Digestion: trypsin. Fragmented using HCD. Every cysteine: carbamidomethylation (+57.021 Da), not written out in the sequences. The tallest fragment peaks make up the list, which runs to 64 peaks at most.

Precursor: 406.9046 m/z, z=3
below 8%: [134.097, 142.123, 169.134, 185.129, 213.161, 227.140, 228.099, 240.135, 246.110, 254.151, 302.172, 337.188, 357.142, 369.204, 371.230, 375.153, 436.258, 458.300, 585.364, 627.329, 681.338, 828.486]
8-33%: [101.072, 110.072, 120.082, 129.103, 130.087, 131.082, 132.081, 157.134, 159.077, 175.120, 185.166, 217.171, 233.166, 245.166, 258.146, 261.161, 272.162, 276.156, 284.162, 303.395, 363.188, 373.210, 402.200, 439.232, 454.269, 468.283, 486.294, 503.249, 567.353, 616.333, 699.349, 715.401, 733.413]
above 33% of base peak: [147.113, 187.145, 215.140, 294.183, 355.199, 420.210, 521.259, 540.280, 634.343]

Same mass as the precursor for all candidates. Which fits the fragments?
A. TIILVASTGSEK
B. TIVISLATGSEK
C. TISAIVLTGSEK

Best fit: C
Matched b and y ions per candidate: 6 for A, 6 for B and 12 for C.

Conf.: very strong, 99%
Peak assignments: 147.113 y1; 276.156 y2; 363.188 y3; 420.210 y4; 521.259 y5; 634.343 y6; 733.413 y7; 215.140 b2; 302.172 b3; 373.210 b4; 486.294 b5; 585.364 b6; 129.103 y1-H2O; 130.087 y1-NH3; 258.146 y2-H2O; 402.200 y4-H2O; 503.249 y5-H2O; 616.333 y6-H2O; 715.401 y7-H2O; 828.486 y8-H2O; 284.162 b3-H2O; 355.199 b4-H2O; 468.283 b5-H2O; 567.353 b6-H2O; 187.145 a2; 458.300 a5; 131.082 internal-SA-CO; 157.134 internal-AI-CO; 159.077 internal-SA; 185.129 internal-AI; 185.166 internal-IV-CO; 213.161 internal-IV; 228.099 internal-TGS-H2O; 246.110 internal-TGS; 254.151 internal-ISA-H2O; 272.162 internal-ISA; 371.230 internal-SAIV; 375.153 internal-TGSE